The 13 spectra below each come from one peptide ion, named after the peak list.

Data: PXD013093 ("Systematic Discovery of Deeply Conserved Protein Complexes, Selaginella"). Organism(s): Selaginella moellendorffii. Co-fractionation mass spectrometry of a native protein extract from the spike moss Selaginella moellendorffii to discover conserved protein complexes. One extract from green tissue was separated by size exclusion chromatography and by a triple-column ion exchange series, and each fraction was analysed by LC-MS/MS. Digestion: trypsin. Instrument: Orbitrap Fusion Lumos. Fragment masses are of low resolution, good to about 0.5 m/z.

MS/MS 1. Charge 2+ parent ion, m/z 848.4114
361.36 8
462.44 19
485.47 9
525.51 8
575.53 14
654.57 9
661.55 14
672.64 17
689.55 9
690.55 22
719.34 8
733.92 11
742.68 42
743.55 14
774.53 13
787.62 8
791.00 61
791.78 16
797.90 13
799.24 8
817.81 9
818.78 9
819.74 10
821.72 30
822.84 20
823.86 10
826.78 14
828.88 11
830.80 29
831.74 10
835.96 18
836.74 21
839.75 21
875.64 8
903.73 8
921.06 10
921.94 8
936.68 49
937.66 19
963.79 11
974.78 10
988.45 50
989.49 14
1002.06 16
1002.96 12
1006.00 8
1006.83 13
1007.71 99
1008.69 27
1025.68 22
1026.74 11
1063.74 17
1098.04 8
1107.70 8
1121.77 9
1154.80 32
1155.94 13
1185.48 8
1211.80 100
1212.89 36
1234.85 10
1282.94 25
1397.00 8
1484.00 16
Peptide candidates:
1. VLSNAGFADMDLTWR | 0.99
Calculated monoisotopic mass: 1694.8086 Da; Explained intensity: 57%; Bond coverage: 13 of 14; Measured neutral mass: 1694.808 Da
Fragment ions: y2 (361.36); y3 (462.44); y4 (575.53); y5 (690.55); y6 (821.72); y7 (936.68); y8 (1007.71); y9 (1154.80); y10 (1211.80); y11 (1282.94); y12 (1397.00); y13 (1484.00); y13²⁺ (742.68); y14²⁺ (799.24); b5 (485.47); b7 (689.55); b9 (875.64); b10 (1006.83); b11 (1121.77); b12 (1234.85); b6-NH3 (525.51); b7-NH3 or y5-H2O (672.64); p-H2O²⁺ (839.75); y6 13C (822.84); y7 13C (937.66); y8 13C (1008.69); y9 13C (1155.94); y10 13C (1212.89)

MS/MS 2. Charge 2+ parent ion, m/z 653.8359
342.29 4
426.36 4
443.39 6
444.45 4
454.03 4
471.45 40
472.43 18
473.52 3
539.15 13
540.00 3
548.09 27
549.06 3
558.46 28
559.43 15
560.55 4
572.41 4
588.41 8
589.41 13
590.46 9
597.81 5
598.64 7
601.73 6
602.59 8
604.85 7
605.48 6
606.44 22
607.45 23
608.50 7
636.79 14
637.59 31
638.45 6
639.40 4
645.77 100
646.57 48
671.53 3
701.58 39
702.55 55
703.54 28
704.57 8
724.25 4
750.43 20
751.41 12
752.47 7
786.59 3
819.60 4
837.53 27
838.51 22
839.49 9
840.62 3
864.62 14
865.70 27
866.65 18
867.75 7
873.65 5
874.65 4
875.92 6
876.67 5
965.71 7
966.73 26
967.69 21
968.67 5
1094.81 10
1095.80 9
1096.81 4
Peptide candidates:
1. VNQTYPLSDAAK | 0.90
Calculated monoisotopic mass: 1305.6565 Da; Explained intensity: 13%; Bond coverage: 3 of 11; Measured neutral mass: 1305.657 Da
Fragment ions: y7 (701.58); y8 (864.62); y9 (965.71); b3 (342.29); b4 (443.39); b5 (606.44); b4-NH3 (426.36); b5-H2O (588.41); b5-NH3 (589.41)

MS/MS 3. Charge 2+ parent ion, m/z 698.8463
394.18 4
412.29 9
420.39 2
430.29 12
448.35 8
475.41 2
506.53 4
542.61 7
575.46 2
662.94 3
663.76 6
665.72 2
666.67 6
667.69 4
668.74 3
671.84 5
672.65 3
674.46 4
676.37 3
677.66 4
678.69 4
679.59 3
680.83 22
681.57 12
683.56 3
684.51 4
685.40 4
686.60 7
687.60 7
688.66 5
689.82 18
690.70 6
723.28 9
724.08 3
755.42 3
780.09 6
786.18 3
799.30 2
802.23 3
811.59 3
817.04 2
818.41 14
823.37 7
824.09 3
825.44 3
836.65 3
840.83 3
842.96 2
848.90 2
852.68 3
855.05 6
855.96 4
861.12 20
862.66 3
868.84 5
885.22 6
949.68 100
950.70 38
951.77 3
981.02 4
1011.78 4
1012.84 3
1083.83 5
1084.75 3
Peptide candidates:
1. SSSSVPWSAGYIR | 0.90
Calculated monoisotopic mass: 1395.6783 Da; Explained intensity: 42%; Bond coverage: 3 of 12; Measured neutral mass: 1395.678 Da
Fragment ions: y7 (852.68); y8 (949.68); b5 (448.35); b8 (818.41); b5-H2O (430.29); a5 (420.39); p-H2O²⁺ (689.82); y8 13C (950.70)

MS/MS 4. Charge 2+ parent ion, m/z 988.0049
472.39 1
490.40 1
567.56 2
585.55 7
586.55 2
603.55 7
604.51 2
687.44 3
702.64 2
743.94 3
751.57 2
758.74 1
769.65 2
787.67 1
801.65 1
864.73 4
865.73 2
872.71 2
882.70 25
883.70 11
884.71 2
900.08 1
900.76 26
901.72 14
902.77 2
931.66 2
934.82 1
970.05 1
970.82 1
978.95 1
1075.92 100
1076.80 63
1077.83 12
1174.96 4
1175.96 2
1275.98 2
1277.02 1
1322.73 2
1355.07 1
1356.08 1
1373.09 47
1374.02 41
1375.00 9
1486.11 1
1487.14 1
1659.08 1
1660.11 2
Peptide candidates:
1. ATDSDLPTVPGYDVAGVVAK | 0.90
Calculated monoisotopic mass: 1973.9946 Da; Explained intensity: 84%; Bond coverage: 5 of 19; Measured neutral mass: 1973.995 Da
Fragment ions: y8 (758.74); y11 (1075.92); y12 (1174.96); y14 (1373.09); b6 (603.55); b9 (900.76); b17 (1659.08); b6-H2O (585.55); b9-H2O (882.70); b6-H2O 13C (586.55); b6 13C (604.51); b9-H2O 13C (883.70); b9 13C (901.72); y11 13C (1076.80); y12 13C (1175.96); y14 13C (1374.02); b17 13C (1660.11)

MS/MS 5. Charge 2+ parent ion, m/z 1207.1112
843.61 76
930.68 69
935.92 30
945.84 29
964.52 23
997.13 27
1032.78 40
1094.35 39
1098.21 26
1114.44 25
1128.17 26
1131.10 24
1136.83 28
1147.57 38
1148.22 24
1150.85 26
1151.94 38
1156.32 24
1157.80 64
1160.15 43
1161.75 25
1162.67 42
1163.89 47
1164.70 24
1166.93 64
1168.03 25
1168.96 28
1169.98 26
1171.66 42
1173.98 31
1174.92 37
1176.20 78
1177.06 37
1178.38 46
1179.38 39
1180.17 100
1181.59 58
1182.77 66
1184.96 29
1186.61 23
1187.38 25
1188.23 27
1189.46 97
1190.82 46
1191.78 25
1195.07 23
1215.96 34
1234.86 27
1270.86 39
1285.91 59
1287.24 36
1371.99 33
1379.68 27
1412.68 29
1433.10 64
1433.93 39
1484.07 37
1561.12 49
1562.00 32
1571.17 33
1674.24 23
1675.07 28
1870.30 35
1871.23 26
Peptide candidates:
1. INATGSPVLQFAGGGLSPEM[Oxidation]EPPK | 0.90
Calculated monoisotopic mass: 2412.1995 Da; Explained intensity: 28%; Bond coverage: 9 of 23; Measured neutral mass: 2412.208 Da
Fragment ions: y7 (843.61); y8 (930.68); y11 (1157.80); y13 (1285.91); y14 (1433.10); y15 (1561.12); y16 (1674.24); y18 (1870.30); y18²⁺ (935.92); y23²⁺ (1150.85); b16 (1484.07); b17 (1571.17); y14 13C (1433.93); y15 13C (1562.00); y16 13C (1675.07); y18 13C (1871.23)

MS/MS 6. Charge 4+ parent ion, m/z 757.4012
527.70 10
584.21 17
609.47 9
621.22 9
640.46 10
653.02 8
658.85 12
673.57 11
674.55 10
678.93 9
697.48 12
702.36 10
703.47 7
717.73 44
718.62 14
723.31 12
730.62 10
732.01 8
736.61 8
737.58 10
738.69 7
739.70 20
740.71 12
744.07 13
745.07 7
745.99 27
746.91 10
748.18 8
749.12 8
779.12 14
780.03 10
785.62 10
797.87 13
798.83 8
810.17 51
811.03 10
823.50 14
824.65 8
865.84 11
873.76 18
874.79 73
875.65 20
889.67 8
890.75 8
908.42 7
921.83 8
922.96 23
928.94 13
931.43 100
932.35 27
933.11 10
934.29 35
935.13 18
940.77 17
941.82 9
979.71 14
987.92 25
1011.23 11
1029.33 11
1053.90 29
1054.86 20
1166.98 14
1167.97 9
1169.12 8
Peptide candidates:
1. LLFEVAPLGLLIENAGGFSSDGHQSVLDK | 0.90
Calculated monoisotopic mass: 3025.5761 Da; Explained intensity: 43%; Bond coverage: 8 of 28; Measured neutral mass: 3025.576 Da
Fragment ions: y14²⁺ (717.73); y16²⁺ (810.17); y17²⁺ (874.79); y18²⁺ (931.43); y19²⁺ (987.92); y27³⁺ (934.29); b6 (673.57); b9 (940.77); b10 (1053.90); b11 (1166.98); b15²⁺ (797.87); b9 13C (941.82); b10 13C (1054.86); b11 13C (1167.97)

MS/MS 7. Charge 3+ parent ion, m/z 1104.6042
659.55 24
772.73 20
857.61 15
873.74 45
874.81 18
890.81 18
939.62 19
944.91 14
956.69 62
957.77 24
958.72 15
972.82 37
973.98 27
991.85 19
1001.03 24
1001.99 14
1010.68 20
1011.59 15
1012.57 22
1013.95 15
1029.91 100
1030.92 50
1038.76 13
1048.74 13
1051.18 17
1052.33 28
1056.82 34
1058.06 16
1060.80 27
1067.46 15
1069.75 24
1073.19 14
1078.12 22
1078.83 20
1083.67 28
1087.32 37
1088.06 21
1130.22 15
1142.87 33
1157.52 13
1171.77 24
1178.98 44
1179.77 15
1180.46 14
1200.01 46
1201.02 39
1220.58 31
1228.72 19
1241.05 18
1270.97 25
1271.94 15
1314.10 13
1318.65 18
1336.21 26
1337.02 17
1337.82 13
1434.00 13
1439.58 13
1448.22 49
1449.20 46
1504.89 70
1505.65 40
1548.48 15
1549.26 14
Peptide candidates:
1. TNVLDVTNVGASVVDDTADLLGLGVTLQLISAK | 0.90
Calculated monoisotopic mass: 3310.7872 Da; Explained intensity: 47%; Bond coverage: 12 of 32; Measured neutral mass: 3310.791 Da
Fragment ions: y6 (659.55); y7 (772.73); y8 (873.74); y9 (972.82); y10 (1029.91); y11 (1142.87); y12 (1200.01); y24²⁺ (1178.98); y27²⁺ (1336.21); b8 (857.61); b9 (956.69); b12 (1171.77); b25²⁺ (1220.58); b29²⁺ (1448.22); b9-NH3 (939.62); b20-H2O²⁺ (991.85); b26²⁺ or b13 (1270.97); y8 13C (874.81); b9 13C (957.77); y9 13C (973.98); y10 13C (1030.92); y12 13C (1201.02)

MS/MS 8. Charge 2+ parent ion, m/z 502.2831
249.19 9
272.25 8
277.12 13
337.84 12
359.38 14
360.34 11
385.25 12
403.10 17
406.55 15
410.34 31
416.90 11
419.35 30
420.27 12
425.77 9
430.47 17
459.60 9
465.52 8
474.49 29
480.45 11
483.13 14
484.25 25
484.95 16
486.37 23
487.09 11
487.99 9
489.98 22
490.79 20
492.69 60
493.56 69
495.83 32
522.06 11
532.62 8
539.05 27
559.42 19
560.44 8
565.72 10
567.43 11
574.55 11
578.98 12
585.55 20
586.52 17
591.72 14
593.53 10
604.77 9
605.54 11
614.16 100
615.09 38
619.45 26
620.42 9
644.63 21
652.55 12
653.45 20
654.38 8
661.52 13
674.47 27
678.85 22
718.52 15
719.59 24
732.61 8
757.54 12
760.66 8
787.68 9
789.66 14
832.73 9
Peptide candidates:
1. GEVVSLFPR | 0.90
Calculated monoisotopic mass: 1002.5498 Da; Explained intensity: 19%; Bond coverage: 4 of 8; Measured neutral mass: 1002.552 Da
Fragment ions: y2 (272.25); y3 (419.35); y5 (619.45); y6 (718.52); b4 (385.25); b6 (585.55); b7 (732.61); b6-H2O (567.43); p-H2O²⁺ (493.56); y3 13C (420.27); y5 13C (620.42)

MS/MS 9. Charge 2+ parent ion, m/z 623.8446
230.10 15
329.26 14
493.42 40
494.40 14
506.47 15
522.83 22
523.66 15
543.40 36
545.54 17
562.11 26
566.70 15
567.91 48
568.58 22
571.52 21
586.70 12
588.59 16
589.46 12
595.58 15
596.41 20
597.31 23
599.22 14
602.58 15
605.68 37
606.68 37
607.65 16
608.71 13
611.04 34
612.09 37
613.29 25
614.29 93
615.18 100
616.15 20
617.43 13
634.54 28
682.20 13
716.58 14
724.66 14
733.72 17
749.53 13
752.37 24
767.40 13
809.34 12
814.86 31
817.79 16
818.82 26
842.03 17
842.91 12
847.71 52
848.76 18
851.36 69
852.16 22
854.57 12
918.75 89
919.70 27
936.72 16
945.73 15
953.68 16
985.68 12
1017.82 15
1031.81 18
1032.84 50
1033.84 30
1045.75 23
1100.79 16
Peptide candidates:
1. DNVANVQIVFK | 0.99
Calculated monoisotopic mass: 1245.6717 Da; Explained intensity: 31%; Bond coverage: 10 of 10; Measured neutral mass: 1245.675 Da
Fragment ions: y4 (506.47); y5 (634.54); y6 (733.72); y7 (847.71); y8 (918.75); y9 (1017.82); y10²⁺ (566.70); b2 (230.10); b3 (329.26); b8 (854.57); b9 (953.68); b10 (1100.79); y6-NH3 (716.58); b6-NH3 (596.41); b9-NH3 (936.72); p-H2O²⁺ (615.18); y7 13C (848.76); y8 13C (919.70)

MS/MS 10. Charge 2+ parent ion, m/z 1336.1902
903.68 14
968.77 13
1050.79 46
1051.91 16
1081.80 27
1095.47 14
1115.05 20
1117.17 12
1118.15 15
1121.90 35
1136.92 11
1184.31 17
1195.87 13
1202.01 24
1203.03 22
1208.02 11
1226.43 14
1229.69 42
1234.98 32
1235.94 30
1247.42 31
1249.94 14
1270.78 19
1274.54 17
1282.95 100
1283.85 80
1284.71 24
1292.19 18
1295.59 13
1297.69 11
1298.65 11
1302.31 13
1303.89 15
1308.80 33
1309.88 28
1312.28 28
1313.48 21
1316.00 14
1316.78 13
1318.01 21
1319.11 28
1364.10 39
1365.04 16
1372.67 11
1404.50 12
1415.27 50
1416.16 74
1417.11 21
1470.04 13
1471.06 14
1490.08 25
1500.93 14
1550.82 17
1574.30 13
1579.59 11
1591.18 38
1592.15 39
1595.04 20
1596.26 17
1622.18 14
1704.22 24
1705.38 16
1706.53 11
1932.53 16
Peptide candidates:
1. VDPEADIDIINLELAFSDIAQIEK | 0.90
Calculated monoisotopic mass: 2670.3640 Da; Explained intensity: 31%; Bond coverage: 8 of 23; Measured neutral mass: 2670.366 Da
Fragment ions: y8 (903.68); y9 (1050.79); y10 (1121.90); y11 (1234.98); y12 (1364.10); y14 (1591.18); y15 (1704.22); b9 (968.77); b10 (1081.80); b11 (1195.87); b12 (1308.80); b15 (1622.18); y9 13C (1051.91); y11 13C (1235.94); b12 13C (1309.88); y12 13C (1365.04); y14 13C (1592.15); y15 13C (1705.38)

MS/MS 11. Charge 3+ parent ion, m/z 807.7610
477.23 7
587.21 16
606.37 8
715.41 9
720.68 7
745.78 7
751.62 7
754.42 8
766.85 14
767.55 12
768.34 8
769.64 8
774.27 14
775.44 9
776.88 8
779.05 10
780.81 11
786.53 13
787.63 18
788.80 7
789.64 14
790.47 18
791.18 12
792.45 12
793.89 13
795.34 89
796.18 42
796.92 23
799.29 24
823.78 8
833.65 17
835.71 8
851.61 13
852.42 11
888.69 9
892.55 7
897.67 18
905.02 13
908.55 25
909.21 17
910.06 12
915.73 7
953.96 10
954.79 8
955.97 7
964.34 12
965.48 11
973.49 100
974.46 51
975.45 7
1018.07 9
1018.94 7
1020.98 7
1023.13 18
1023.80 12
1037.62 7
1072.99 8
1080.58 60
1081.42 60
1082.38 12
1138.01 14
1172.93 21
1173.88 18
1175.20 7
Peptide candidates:
1. DM[Oxidation]DVENIGFVIPTAVIFHFLK | 0.90
Calculated monoisotopic mass: 2420.2450 Da; Explained intensity: 42%; Bond coverage: 9 of 20; Measured neutral mass: 2420.261 Da
Fragment ions: y10 (1172.93); y10²⁺ (587.21); y13²⁺ (766.85); y14²⁺ (795.34); y15²⁺ (851.61); y17²⁺ (973.49); y19²⁺ (1080.58); b4 (477.23); b5 (606.37); b7 (833.65); b9 (1037.62); b19²⁺ (1081.42); y6-NH3 (787.63); y6-NH3 13C (788.80); y10 13C (1173.88)

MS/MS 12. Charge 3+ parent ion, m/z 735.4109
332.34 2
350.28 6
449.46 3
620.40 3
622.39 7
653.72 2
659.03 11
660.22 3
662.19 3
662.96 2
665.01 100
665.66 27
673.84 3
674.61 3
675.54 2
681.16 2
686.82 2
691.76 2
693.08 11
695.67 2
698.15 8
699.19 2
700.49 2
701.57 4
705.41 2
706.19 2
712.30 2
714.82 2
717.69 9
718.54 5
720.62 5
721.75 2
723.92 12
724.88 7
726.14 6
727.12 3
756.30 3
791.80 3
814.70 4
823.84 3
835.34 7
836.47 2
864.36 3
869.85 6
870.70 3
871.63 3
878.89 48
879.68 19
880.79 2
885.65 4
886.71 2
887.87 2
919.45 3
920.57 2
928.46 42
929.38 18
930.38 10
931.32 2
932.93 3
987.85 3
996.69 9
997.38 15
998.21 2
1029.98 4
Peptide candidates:
1. LVHVSSAGVTRPDRPGLDLSK | 0.99
Calculated monoisotopic mass: 2203.2073 Da; Explained intensity: 46%; Bond coverage: 4 of 20; Measured neutral mass: 2203.211 Da
Fragment ions: y8 (885.65); y17²⁺ (878.89); y18²⁺ (928.46); y19²⁺ (996.69); y19³⁺ (665.01); b3 (350.28); b4 (449.46); y19-H2O³⁺ or y19-NH3³⁺ (659.03); y8 13C (886.71)

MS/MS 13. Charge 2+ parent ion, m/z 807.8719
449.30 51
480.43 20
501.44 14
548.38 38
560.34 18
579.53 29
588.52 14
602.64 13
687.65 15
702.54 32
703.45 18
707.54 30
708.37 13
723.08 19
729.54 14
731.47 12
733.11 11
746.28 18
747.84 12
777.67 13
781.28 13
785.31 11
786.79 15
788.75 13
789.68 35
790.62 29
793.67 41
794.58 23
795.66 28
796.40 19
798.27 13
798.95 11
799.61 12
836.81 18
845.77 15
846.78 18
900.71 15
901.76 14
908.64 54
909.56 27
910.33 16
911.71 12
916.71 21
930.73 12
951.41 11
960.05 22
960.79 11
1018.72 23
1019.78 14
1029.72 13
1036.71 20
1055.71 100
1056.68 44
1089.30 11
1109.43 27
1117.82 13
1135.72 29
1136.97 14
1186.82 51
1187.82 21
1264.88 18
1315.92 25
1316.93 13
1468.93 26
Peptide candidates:
1. GLEEMFDDVVEGFK | 0.99
Calculated monoisotopic mass: 1613.7283 Da; Explained intensity: 48%; Bond coverage: 10 of 13; Measured neutral mass: 1613.729 Da
Fragment ions: y4 (480.43); y5 (579.53); y7 (793.67); y8 (908.64); y9 (1055.71); y10 (1186.82); y11 (1315.92); y12²⁺ (723.08); b5 (560.34); b6 (707.54); b9 (1036.71); b10 (1135.72); b11 (1264.88); b13 (1468.93); b9-H2O (1018.72); p-H2O²⁺ (798.95); b6 13C (708.37); y7 13C (794.58); y8 13C (909.56); b9-H2O 13C (1019.78); y9 13C (1056.68); y10 13C (1187.82); y11 13C (1316.93)